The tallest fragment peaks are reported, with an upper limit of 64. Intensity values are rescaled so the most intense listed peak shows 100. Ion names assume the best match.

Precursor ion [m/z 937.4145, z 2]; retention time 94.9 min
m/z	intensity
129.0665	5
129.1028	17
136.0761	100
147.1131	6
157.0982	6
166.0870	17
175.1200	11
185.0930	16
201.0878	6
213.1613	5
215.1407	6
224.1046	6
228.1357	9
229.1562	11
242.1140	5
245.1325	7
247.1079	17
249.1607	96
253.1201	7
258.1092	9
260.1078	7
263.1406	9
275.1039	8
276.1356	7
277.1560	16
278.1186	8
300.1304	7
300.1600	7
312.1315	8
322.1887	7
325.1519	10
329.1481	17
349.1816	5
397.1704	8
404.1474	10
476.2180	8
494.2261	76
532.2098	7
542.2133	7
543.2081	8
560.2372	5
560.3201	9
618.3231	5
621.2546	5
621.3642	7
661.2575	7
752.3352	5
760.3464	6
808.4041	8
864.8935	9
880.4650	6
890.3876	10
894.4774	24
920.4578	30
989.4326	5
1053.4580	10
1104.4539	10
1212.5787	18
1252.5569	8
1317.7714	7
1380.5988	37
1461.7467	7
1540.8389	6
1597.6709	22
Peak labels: 136.0761 = immonium Y; 157.0982 = int PS-CO; 166.0870 = y1; 185.0930 = int PS; 224.1046 = int PSG-H2O; 242.1140 = int PSG; 249.1607 = a2; 253.1201 = y2; 260.1078 = int MQ; 263.1406 = int VY; 277.1560 = b2; 329.1481 = int PSGS; 397.1704 = y4; 476.2180 = y5-H2O; 494.2261 = y5; 621.2546 = b5; 890.3876 = y8; 1053.4580 = y9; 1380.5988 = b11; 1597.6709 = y14
Interpretation: YIDNDTVYHMQPSGSF - high, 99%
Mods: none
Mass error: +8.3 ppm
Share of listed intensity explained: 55%
Cleavages seen: 8 of 15
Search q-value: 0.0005
Organism: Nematostella vectensis
Measured neutral mass: 1872.814 Da
Cleavage: one end was not made by the enzyme

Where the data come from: The sample material stems from Nematostella vectensis. Sample conditions: material: whole polyps (3 females pooled); strain: North Carolina population; treatment: control (20 °C, normal conditions). Peptides were generated by digestion with trypsin. Instrument: Q Exactive; fragmentation: HCD.